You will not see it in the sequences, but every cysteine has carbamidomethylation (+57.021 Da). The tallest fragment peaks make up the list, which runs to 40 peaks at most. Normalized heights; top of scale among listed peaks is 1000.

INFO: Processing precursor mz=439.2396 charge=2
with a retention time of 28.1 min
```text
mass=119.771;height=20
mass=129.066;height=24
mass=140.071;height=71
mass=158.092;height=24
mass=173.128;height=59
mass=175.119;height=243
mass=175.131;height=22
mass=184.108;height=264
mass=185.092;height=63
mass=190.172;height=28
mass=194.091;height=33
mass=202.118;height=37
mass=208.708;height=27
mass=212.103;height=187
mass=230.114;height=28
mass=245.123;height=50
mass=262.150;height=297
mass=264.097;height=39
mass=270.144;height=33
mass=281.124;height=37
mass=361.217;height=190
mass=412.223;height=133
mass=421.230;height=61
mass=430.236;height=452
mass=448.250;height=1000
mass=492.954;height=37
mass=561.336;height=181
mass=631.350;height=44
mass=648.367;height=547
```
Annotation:
* 175.12 = y1 +R
* 262.15 = y2 +S
* 361.22 = y3 +V
* 448.25 = y4 +S
* 561.34 = y5 +L
* 648.37 = y6 +S
* 230.11 = b2 +QT
* 430.24 = b4 +SL
* 158.09 = y1-17
* 245.12 = y2-17
* 631.35 = y6-17
* 212.10 = b2-18
* 412.22 = b4-18
* 202.12 = a2
Best hit: QTSLSVSR
Confidence: 99%
Mods: none
Monoisotopic mass: 876.4665 Da
Precursor error: -2.1 ppm
Matched intensity: 81%
Backbone bonds with an ion: 6 of 7
Protein's organism: Homo sapiens
Observed mass: 876.465 Da
Residues whose order the peaks leave open: Q1-T2

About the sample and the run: Species: Homo sapiens. Proteolysis was carried out with trypsin. Fragment ions were generated by HCD.